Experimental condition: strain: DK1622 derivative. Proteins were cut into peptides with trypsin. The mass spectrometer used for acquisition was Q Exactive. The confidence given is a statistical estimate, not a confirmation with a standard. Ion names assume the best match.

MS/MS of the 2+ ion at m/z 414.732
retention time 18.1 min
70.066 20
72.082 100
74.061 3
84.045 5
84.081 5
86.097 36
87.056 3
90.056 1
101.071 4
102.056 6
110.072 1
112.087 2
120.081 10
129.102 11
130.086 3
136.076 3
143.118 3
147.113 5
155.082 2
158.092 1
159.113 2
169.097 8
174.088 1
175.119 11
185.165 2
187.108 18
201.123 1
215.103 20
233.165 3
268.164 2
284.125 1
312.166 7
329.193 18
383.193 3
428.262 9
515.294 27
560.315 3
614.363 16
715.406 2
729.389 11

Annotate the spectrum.
175.119 y1 +R, 329.193 y3 +PG, 428.262 y4 +V, 515.294 y5 +S, 614.363 y6 +V, 729.389 y7 +D, 215.103 b2 +VD, 158.092 y1-NH3, 312.166 y3-NH3, 383.193 b4-H2O, 187.108 a2, 155.082 int PG, 70.066 immonium P, 72.082 immonium V, 112.087 immonium R-NH3

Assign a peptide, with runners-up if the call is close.
VDVSVPGR - 0.99

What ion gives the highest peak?
Peak m/z 72.082 -> immonium V: the immonium ion of valine.

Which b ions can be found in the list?
b2.